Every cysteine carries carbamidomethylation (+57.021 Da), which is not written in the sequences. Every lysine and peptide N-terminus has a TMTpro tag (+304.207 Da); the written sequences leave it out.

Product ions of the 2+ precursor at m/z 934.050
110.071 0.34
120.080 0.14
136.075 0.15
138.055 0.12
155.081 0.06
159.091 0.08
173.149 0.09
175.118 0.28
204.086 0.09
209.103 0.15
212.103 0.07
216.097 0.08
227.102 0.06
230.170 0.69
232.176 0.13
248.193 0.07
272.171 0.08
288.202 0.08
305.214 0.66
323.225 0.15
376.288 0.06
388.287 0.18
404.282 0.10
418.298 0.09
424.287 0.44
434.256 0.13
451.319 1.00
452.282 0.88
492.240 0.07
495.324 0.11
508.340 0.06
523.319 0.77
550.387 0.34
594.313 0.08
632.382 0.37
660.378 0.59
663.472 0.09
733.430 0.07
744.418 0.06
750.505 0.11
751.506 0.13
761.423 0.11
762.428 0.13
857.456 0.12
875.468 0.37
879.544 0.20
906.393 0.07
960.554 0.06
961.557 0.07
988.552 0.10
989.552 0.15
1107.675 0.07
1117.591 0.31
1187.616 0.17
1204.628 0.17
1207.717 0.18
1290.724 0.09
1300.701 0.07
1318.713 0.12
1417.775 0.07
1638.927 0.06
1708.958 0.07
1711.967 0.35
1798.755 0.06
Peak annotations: 110.071 H immonium, 120.080 F immonium, 209.103 AH internal, 216.097 TN internal, 305.214 intact tag, 424.287 a1, 451.319 y1, 452.282 b1, 495.324 a2, 523.319 b2, 550.387 y2, 632.382 a3, 660.378 b3, 663.472 y3, 733.430 a4, 750.505 y4, 761.423 b4, 857.456 b5-H2O, 875.468 b5, 879.544 y5, 960.554 a6, 961.557 a6 M+1, 988.552 b6, 1117.591 b7, 1204.628 b8, 1207.717 y8
Best candidate: FAHTNIESLVK (secure, 99%)
PTMs: only the fixed ones; Calculated mass: 1866.0860 Da; Explained intensity: 63%; Backbone bonds with an ion: 10 of 10; Protein match: Protein disulfide-isomerase A3 (Pdia3, P27773); Position in protein: 184-194; Observed mass: 1866.085 Da

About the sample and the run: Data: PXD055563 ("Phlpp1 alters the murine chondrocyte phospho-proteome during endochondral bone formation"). The sample is from Mus musculus. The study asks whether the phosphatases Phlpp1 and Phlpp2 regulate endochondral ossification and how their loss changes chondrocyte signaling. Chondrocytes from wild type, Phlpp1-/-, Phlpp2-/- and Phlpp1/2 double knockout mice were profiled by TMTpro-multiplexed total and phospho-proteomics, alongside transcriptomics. Digestion: trypsin. Instrument for these spectra: Orbitrap Fusion Lumos.